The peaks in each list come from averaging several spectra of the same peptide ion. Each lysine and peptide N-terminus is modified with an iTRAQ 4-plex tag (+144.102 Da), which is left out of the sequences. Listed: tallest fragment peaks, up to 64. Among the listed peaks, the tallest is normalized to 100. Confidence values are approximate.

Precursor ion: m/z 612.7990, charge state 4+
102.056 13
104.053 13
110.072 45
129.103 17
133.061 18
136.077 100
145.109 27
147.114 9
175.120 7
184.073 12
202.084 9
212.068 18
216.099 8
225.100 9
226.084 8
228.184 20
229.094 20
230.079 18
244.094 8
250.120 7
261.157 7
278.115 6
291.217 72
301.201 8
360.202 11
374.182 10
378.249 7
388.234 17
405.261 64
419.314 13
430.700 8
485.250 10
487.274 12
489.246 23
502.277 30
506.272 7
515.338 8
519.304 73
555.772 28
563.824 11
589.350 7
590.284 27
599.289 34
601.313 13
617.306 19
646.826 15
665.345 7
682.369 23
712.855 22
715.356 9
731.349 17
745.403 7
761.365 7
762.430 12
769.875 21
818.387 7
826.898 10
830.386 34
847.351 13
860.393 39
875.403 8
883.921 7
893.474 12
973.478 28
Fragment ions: 291.217 = y1+, 405.261 = y2+, 519.304 = y3+, 682.369 = y4+, 360.202 = b2+, 489.246 = b3+, 617.306 = b4+, 731.349 = b5+, 860.393 = b6+, 973.478 = b7+, 555.772 = b8++, 599.289 = b9++, 712.855 = b11++, 769.875 = b12++, 826.898 = b13++, 883.921 = b14++, 388.234 = y2-NH3+, 502.277 = y3-NH3+, 665.345 = y4-NH3+, 590.284 = b9-H2O++, 646.826 = b10-H2O++, 761.365 = b12-NH3++, 818.387 = b13-NH3++, 875.403 = b14-NH3++, 216.099 = internal NE-CO, 225.100 = internal HS, 226.084 = internal NE-H2O, 229.094 = internal NN, 244.094 = internal NE, 250.120 = internal NY-CO, 278.115 = internal NY, 102.056 = imm E, 110.072 = imm H, 136.077 = imm Y, 145.109 = intact tag
ID: SQEQNEIHSINNNNYNNK
Reliability: 99%
Also possible: nothing close
Modified residues: only the fixed ones; Protein: Guanylate cyclase alpha (GCalpha, Q8IHY1); Organism: Plasmodium falciparum; Stretches of unproven order: S1-Q2, I10-N11

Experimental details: Sample from Plasmodium falciparum. Peptides were fragmented with HCD.